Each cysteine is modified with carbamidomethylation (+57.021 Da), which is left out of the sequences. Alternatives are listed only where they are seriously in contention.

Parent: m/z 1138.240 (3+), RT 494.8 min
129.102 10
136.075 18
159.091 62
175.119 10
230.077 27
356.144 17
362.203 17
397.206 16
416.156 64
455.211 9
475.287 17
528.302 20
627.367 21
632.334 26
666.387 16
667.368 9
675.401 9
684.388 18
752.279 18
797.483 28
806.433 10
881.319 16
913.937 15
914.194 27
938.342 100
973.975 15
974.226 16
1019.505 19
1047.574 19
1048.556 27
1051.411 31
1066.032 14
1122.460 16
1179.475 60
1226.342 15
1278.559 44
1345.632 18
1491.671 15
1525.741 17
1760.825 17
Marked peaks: 175.119 (y1) | 752.279 (y5) | 881.319 (y6) | 938.342 (y7) | 1051.411 (y8) | 1122.460 (y9) | 1179.475 (y10) | 1278.559 (y11) | 1491.671 (y13) | 528.302 (b5) | 627.367 (b6) | 684.388 (b7) | 797.483 (b8) | 397.206 (b4-H2O) | 666.387 (b7-H2O) | 356.144 (internal PEE) | 455.211 (internal PEEV) | 667.368 (internal PEEVLV)
First choice: AIETLVGLLTDQPEEVLVNVVGALGECCQER with an M+1 precursor, probability 0.55; else AIETLVGLLTDQ[Deamidated]PEEVLVNVVGALGECCQER, probability 0.30
A deamidated peptide is hard to tell from a heavier isotope of the unmodified one.
Protein match: Outer dynein arm-docking complex subunit 2 (ODAD2, Q5T2S8)
Taxon: Homo sapiens
Precursor neutral mass: 3411.698 Da (M+1 peak)

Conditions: Sample: Homo sapiens. Recorded for this sample: material: ejaculated spermatozoa. The protein sample was treated with trypsin for digestion. The technique used to fragment the peptides was HCD.